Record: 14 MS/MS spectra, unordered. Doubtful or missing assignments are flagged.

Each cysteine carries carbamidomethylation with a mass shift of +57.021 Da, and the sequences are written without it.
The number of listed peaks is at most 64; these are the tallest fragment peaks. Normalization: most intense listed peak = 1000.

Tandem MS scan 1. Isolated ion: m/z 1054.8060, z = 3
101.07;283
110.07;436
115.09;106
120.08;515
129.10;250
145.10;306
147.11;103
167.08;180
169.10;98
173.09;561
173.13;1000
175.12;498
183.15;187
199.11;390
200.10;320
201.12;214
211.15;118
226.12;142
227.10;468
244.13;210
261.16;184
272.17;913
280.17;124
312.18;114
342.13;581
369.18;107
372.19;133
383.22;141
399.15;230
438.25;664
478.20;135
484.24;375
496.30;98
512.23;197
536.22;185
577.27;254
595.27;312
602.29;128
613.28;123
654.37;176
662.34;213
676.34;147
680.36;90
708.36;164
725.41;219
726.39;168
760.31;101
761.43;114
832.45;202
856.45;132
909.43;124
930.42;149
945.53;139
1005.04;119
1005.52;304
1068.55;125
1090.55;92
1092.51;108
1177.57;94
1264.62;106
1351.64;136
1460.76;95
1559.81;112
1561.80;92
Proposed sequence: none found

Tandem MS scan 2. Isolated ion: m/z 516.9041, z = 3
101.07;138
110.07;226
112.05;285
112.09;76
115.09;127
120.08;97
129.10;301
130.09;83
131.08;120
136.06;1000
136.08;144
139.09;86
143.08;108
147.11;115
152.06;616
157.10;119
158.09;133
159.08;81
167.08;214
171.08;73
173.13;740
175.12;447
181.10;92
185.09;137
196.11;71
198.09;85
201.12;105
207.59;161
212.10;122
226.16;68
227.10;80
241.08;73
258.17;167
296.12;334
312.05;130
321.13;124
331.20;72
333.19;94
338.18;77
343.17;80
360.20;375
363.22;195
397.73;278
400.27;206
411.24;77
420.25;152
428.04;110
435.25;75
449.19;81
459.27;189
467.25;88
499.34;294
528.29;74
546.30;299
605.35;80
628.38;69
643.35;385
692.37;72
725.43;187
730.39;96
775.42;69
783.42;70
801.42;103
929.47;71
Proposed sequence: not identified

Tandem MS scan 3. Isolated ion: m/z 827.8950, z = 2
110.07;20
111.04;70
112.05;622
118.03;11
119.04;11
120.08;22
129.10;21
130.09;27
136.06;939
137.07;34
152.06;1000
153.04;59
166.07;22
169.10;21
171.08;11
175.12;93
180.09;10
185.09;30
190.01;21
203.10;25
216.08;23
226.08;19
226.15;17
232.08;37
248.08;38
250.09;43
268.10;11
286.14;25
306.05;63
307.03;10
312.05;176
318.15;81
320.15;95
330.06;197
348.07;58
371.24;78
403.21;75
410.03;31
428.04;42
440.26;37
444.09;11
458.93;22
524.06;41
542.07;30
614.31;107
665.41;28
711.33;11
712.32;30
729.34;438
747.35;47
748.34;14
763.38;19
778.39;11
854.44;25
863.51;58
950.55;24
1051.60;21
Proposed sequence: unknown

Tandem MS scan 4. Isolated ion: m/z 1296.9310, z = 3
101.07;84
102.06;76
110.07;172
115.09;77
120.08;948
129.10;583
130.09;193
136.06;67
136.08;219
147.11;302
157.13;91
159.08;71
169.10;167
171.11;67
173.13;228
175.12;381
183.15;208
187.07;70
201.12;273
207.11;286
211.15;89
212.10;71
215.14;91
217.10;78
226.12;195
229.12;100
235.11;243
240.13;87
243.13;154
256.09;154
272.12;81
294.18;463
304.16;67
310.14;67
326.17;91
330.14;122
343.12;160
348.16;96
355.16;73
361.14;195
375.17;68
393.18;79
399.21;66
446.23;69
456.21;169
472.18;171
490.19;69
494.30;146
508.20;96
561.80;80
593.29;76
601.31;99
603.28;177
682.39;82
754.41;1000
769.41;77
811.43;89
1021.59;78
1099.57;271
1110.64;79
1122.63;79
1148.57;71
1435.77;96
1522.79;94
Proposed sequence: unknown

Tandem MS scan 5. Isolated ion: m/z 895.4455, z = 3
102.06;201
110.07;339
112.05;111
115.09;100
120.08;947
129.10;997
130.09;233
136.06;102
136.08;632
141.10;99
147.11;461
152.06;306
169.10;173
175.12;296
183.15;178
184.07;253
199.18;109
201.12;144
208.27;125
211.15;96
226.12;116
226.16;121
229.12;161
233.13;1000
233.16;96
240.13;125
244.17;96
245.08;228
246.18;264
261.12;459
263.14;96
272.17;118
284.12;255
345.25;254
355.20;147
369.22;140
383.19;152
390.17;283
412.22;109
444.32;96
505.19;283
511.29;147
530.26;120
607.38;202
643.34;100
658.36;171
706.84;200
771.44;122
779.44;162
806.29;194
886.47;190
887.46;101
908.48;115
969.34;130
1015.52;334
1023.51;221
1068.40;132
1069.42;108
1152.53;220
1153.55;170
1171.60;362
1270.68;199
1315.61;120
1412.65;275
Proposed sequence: no reliable match

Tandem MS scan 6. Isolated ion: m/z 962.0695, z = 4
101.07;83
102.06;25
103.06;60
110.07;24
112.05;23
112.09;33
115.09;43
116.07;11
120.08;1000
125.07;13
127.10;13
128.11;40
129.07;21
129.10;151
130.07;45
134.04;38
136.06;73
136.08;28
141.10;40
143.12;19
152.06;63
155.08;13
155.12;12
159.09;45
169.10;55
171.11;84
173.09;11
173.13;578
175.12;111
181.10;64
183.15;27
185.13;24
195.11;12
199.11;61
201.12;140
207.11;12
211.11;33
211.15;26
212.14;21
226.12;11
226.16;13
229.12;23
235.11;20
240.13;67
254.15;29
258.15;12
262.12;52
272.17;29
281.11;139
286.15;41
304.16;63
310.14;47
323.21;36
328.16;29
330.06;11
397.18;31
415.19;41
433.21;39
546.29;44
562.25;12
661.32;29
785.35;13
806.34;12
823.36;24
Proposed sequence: no confident match

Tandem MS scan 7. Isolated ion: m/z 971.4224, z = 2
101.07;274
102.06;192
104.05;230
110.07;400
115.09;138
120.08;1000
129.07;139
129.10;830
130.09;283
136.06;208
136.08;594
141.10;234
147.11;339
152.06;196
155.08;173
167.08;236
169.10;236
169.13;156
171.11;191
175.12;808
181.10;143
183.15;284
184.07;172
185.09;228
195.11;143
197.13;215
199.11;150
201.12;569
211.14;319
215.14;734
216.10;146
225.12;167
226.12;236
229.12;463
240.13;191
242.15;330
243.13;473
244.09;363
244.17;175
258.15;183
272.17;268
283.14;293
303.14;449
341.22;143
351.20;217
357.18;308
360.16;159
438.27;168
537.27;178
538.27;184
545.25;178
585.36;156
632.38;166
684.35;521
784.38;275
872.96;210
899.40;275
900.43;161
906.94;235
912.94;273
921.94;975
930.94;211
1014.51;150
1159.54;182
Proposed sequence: unknown

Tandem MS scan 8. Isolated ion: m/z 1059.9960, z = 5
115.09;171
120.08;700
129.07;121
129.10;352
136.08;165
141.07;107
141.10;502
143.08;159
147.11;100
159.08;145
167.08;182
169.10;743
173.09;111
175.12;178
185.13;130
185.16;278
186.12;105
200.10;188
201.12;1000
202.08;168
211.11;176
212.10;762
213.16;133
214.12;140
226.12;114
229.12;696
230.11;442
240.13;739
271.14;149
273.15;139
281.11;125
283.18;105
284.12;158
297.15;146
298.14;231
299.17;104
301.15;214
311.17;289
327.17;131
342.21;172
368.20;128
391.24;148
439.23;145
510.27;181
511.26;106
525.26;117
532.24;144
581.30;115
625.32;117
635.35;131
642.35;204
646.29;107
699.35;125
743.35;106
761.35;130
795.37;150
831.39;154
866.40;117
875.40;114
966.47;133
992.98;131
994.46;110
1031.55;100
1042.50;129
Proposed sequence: no confident match

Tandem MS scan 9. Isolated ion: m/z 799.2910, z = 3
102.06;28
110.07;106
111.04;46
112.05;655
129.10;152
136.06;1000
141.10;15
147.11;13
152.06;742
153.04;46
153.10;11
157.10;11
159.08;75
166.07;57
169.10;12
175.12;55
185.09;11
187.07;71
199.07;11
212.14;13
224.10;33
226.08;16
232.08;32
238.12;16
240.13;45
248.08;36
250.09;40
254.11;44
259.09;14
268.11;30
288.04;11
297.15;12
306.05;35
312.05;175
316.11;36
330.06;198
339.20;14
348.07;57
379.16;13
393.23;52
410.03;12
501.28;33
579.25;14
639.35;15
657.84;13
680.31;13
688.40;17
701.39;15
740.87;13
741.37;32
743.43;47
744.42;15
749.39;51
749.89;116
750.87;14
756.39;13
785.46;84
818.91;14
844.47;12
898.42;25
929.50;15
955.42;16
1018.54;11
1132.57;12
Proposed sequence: unknown

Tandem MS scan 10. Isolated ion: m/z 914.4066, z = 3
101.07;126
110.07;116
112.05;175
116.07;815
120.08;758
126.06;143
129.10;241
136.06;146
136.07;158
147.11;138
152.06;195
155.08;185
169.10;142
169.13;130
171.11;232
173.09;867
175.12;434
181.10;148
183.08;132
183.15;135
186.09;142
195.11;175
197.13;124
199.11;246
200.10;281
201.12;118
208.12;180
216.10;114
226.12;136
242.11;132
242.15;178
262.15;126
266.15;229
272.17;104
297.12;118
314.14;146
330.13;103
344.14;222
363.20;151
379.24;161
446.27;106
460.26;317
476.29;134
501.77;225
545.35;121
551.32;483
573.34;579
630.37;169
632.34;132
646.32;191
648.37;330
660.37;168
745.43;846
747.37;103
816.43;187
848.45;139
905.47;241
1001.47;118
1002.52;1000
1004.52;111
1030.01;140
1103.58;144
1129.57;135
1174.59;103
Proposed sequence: AQNTGTS[Phospho]TGSFGSGSFATPGSTSPTLSR
Certainty: 0.25
Runners-up: AQNT[Phospho]GTSTGSFGSGSFATPGSTSPTLSR - 0.20; AQNTGT[Phospho]STGSFGSGSFATPGSTSPTLSR - 0.20; AQNTGTSTGS[Phospho]FGSGSFATPGSTSPTLSR - 0.05
The site of the modification is ambiguous.
What each peak is, taking the likeliest candidate: 101.07 -> imm(Q), 120.08 -> imm(F), 175.12 -> y(1), 183.08 -> b(2)-NH3, 200.10 -> b(2), 242.11 -> int PGS, 262.15 -> y(2), 297.12 -> b(3)-NH3, 314.14 -> b(3), 476.29 -> y(4), 501.77 -> y(10)²⁺, 573.34 -> y(5), 660.37 -> y(6), 848.45 -> y(8), 905.47 -> y(9), 1001.47 -> y(21)²⁺, 1002.52 -> y(10), 1103.58 -> y(11), 1174.59 -> y(12)

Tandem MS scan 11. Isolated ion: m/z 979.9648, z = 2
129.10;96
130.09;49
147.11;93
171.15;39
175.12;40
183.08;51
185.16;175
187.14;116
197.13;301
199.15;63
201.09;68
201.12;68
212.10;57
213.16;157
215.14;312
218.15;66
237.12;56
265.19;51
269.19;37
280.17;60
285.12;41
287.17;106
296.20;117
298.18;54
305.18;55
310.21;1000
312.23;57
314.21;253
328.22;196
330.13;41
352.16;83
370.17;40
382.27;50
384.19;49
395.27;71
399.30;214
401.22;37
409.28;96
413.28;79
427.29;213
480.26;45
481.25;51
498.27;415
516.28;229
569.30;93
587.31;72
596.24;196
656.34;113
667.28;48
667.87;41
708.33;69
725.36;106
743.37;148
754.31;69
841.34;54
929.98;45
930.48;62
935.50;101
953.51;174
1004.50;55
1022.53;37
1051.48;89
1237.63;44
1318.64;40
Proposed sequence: LTLVVTNS[Phospho]PLSSAPNS[Phospho]AK
Certainty: 0.60
Runners-up: LTLVVT[Phospho]NSPLSSAPNS[Phospho]AK - 0.35
The site of the modification is ambiguous.
What each peak is, taking the likeliest candidate: 129.10 -> y(1)-H2O, 130.09 -> y(1)-NH3, 147.11 -> y(1), 171.15 -> int VV-CO, 185.16 -> int LV-CO, 187.14 -> a(2), 197.13 -> b(2)-H2O, 199.15 -> int VV, 201.12 -> y(2)-NH3, 212.10 -> int PN, 213.16 -> int LV, 215.14 -> b(2), 218.15 -> y(2), 280.17 -> int PLS-H2O, 287.17 -> y(3)-H3PO4, 296.20 -> int TLV-H2O, 298.18 -> int PLS, 310.21 -> b(3)-H2O, 312.23 -> int LVV, 314.21 -> int TLV, 328.22 -> b(3), 370.17 -> int SAPN, 399.30 -> a(4), 401.22 -> y(4)-H3PO4, 409.28 -> b(4)-H2O, 413.28 -> int TLVV, 427.29 -> b(4), 498.27 -> y(5)-H3PO4, 569.30 -> y(6)-H3PO4, 596.24 -> y(5), 656.34 -> y(7)-H3PO4, 667.28 -> y(6), 743.37 -> y(8)-H3PO4, 754.31 -> y(7), 841.34 -> y(8), 953.51 -> y(10)-H3PO4, 1051.48 -> y(10)

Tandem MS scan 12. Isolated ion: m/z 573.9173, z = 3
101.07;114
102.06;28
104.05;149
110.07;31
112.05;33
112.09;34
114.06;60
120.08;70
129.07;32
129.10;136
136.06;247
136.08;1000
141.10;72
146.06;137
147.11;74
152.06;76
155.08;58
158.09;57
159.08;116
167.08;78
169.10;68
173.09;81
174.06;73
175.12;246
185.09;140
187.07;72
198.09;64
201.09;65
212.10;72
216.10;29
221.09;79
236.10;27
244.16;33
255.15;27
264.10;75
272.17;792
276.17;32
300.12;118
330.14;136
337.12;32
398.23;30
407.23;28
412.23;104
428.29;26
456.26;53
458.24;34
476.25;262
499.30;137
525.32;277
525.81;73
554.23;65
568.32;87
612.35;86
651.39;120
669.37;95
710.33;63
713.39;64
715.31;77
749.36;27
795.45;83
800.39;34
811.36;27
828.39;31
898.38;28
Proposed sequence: [Acetyl]-MYGTGTGAQTGVTT[Phospho]PR
Certainty: 0.75
Runners-up: [Acetyl]-MYGTGTGAQTGVT[Phospho]TPR - 0.15
The site of the modification is ambiguous.
What each peak is, taking the likeliest candidate: 101.07 -> imm(Q), 104.05 -> imm(M), 112.09 -> imm(R-NH3), 129.07 -> int GA, 136.08 -> imm(Y), 146.06 -> a(1), 158.09 -> y(1)-NH3, 159.08 -> int GT, 174.06 -> b(1), 175.12 -> y(1), 198.09 -> int GTG-H2O, 216.10 -> int GTG, 221.09 -> int YG, 255.15 -> y(2)-NH3, 272.17 -> y(2), 337.12 -> b(2), 456.26 -> y(4)-H3PO4, 554.23 -> y(4), 612.35 -> y(6)-H3PO4, 710.33 -> y(6), 713.39 -> y(7)-H3PO4, 811.36 -> y(7)

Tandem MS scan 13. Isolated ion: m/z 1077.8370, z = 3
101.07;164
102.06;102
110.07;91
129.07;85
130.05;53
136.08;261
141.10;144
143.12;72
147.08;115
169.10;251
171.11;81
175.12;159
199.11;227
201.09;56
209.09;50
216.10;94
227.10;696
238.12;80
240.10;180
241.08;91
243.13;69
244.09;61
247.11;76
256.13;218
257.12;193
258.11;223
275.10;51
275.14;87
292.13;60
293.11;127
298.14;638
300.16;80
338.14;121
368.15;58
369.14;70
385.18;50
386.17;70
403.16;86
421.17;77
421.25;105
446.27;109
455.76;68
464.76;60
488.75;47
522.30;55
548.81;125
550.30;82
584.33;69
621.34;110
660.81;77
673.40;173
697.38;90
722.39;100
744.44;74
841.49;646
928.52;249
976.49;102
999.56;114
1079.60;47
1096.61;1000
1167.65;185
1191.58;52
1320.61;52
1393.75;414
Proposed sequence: GLELHATGGS[Phospho]ASQEQYEPEAPASPAGGISALR
Certainty: 0.80
Runners-up: GLELHATGGSAS[Phospho]QEQYEPEAPASPAGGISALR - 0.15
The site of the modification is ambiguous.
What each peak is, taking the likeliest candidate: 101.07 -> imm(Q), 102.06 -> imm(E), 110.07 -> imm(H), 129.07 -> int AG, 136.08 -> imm(Y), 141.10 -> int AP-CO, 143.12 -> a(2), 169.10 -> int AP, 171.11 -> b(2), 175.12 -> y(1), 199.11 -> int EP-CO, 201.09 -> int EA, 216.10 -> int SQ, 227.10 -> int EP, 238.12 -> int PAS-H2O, 240.10 -> int QE-H2O, 243.13 -> int LE, 256.13 -> int PAS, 258.11 -> int QE, 275.10 -> int YE-H2O, 292.13 -> int QY, 293.11 -> int YE, 298.14 -> int PEA, 300.16 -> b(3), 386.17 -> int QEQ, 403.16 -> int EQY-H2O, 421.17 -> int EQY, 421.25 -> y(9)²⁺, 446.27 -> y(4), 455.76 -> y(10)-H2O²⁺, 464.76 -> y(10)²⁺, 488.75 -> b(11)-H3PO4²⁺, 522.30 -> a(5), 548.81 -> y(12)²⁺, 550.30 -> b(5), 584.33 -> y(13)²⁺, 621.34 -> b(6), 660.81 -> b(14)-H3PO4²⁺, 673.40 -> y(7), 697.38 -> y(15)²⁺, 722.39 -> b(7), 744.44 -> y(8), 841.49 -> y(9), 928.52 -> y(10), 976.49 -> b(11)-H3PO4, 999.56 -> y(11), 1096.61 -> y(12), 1167.65 -> y(13), 1191.58 -> b(13)-H3PO4, 1320.61 -> b(14)-H3PO4, 1393.75 -> y(15)

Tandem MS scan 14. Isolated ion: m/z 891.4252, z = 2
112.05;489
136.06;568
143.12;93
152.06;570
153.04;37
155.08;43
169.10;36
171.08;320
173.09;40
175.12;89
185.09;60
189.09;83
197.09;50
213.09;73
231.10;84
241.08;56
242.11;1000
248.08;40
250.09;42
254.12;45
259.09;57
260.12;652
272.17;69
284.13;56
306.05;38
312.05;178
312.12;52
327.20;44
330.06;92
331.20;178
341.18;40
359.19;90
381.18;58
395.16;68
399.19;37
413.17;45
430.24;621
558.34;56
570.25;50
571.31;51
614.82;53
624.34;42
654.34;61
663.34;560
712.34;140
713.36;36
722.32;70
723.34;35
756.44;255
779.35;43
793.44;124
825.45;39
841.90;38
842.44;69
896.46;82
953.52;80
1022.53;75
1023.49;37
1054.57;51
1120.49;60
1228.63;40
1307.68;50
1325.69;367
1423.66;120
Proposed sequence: TSAVPSSTGAS[Phospho]PTKPSAR
Certainty: 0.90
Runners-up: nothing close
Chemical formula: C70H121N22O30P; Share of listed intensity explained: 57%; Backbone bonds with an ion: 7 of 17
What each peak is: 171.08 -> b(2)-H2O, 175.12 -> y(1), 185.09 -> int PS, 189.09 -> b(2), 242.11 -> b(3)-H2O, 260.12 -> b(3), 327.20 -> int PTK, 331.20 -> a(4), 341.18 -> b(4)-H2O, 359.19 -> b(4), 430.24 -> y(4), 558.34 -> y(5), 571.31 -> y(12)-H3PO4²⁺, 614.82 -> y(13)-H3PO4²⁺, 663.34 -> y(14)-H3PO4²⁺, 712.34 -> y(14)²⁺, 756.44 -> y(7), 825.45 -> y(8)-H3PO4, 842.44 -> p-H3PO4²⁺, 953.52 -> y(10)-H3PO4, 1054.57 -> y(11)-H3PO4, 1228.63 -> y(13)-H3PO4, 1325.69 -> y(14)-H3PO4, 1423.66 -> y(14)

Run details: Species sampled: Neurospora crassa. The digesting enzyme was trypsin. Note that the instrument was Q Exactive.